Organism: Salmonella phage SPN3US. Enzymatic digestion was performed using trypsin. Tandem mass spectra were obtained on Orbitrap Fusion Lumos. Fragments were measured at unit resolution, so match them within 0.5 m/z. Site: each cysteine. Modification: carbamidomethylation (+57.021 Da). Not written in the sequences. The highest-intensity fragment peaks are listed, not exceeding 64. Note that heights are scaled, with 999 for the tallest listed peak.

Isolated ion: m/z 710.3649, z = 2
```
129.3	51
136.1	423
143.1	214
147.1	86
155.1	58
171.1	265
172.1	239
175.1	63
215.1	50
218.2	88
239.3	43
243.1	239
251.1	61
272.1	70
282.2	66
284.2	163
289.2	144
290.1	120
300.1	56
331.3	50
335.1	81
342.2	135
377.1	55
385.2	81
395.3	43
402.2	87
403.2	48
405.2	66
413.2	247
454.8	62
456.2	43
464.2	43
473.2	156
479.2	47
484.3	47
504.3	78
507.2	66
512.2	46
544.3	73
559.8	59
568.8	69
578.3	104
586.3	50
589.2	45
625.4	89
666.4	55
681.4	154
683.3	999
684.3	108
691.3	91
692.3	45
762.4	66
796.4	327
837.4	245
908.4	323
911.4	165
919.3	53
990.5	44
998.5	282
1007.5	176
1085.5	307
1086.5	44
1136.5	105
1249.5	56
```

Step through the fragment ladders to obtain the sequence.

Converting the precursor at m/z 710.3649 (2+) to neutral mass gives 1418.715 Da.

y ladder as read from the C-terminus, with water plus a proton (19.018) as the base:
y1 175.1: +156.1 = R
y2 289.2: +114.1 = N
y3 402.2: +113.0 = L/I
y4 473.2: +71.0 = A
y5 586.3: +113.1 = L/I
y6 683.3: +97.0 = P
y7 796.4: +113.1 = L/I
y8 911.4: +115.0 = D
y9 998.5: +87.1 = S
y10 1085.5: +87.0 = S
Taking the last y ion from MH+ leaves 334.2 = a gap that this step does not resolve

That gives <gap 334.2>SSDLPLALNR; these steps do not settle the rest. L = Leu or Ile.

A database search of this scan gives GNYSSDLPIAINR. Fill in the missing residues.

- GNY: calculated 334.128, observed 334.2
Calculated mass 1418.715 Da; observed 1418.715 Da.

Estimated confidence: 99%
Marked peaks:
- 175.1: y1+
- 289.2: y2+
- 402.2: y3+
- 473.2: y4+
- 586.3: y5+
- 683.3: y6+
- 342.2: y6++
- 796.4: y7+
- 911.4: y8+
- 998.5: y9+
- 1085.5: y10+
- 335.1: b3+
- 272.1: y2-NH3+
- 385.2: y3-NH3+
- 666.4: y6-NH3+
- 155.1: b2-NH3+
- 405.2: b4-NH3+
- 919.3: a9+
- 990.5: a10+
- 136.1: imm(Y)
- 684.3: y6+ iso1
- 1086.5: y10+ iso1